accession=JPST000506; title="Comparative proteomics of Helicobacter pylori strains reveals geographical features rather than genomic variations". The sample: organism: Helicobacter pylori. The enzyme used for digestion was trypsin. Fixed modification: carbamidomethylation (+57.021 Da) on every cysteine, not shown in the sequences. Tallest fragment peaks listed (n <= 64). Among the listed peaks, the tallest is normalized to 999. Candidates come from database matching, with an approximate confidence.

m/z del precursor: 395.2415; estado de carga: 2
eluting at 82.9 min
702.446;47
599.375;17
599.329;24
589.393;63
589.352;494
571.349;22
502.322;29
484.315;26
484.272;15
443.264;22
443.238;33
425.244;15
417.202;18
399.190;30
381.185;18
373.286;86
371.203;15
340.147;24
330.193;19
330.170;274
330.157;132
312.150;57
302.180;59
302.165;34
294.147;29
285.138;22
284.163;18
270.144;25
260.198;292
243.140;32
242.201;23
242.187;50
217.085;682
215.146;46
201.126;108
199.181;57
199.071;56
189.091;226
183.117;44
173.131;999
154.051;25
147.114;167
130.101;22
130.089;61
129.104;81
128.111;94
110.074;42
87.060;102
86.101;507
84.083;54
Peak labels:
147.114 → y(1)
260.198 → y(2)
373.286 → y(3)
502.322 → y(4)
589.352 → y(5)
702.446 → y(6)
201.126 → b(2)
417.202 → b(4)
129.104 → y(1)-H2O
130.089 → y(1)-NH3
242.187 → y(2)-H2O
484.315 → y(4)-H2O
571.349 → y(5)-H2O
183.117 → b(2)-H2O
270.144 → b(3)-H2O
399.190 → b(4)-H2O
173.131 → a(2)
189.091 → int(SE-CO)
217.085 → int(SE)
330.170 → int(LSE)
Rank 1: SLSEIIK [about even, 50%] or SISEIIK [about even, 50%]